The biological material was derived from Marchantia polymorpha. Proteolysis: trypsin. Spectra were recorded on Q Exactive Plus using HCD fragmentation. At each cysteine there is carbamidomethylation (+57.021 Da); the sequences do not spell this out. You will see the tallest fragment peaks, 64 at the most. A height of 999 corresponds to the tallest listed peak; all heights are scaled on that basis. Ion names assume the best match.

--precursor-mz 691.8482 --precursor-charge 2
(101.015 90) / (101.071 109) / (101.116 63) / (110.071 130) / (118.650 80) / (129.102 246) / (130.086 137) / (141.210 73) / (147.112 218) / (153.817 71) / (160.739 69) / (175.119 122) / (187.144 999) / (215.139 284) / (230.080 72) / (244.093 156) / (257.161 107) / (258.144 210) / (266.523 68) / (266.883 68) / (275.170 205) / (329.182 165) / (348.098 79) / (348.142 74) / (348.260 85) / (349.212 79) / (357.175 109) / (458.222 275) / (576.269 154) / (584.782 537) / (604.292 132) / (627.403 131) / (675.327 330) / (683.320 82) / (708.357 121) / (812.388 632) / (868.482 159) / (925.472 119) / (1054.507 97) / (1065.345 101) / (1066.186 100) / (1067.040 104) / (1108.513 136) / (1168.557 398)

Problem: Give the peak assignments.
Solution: 147.11 = y1; 275.17 = y2; 604.29 = y5; 675.33 = y6; 812.39 = y7; 925.47 = y8; 1054.51 = y9; 1168.56 = y10; 584.78 = y10++; 215.14 = b2; 329.18 = b3; 458.22 = b4; 129.10 = y1-H2O; 130.09 = y1-NH3; 257.16 = y2-H2O; 258.14 = y2-NH3; 576.27 = y10-NH3++; 187.14 = a2; 244.09 = NE internal; 357.18 = INE internal; 101.07 = imm Q; 110.07 = imm H

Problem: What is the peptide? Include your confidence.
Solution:
1) TINEIHAEAEQK [0.99]

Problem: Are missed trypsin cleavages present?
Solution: None.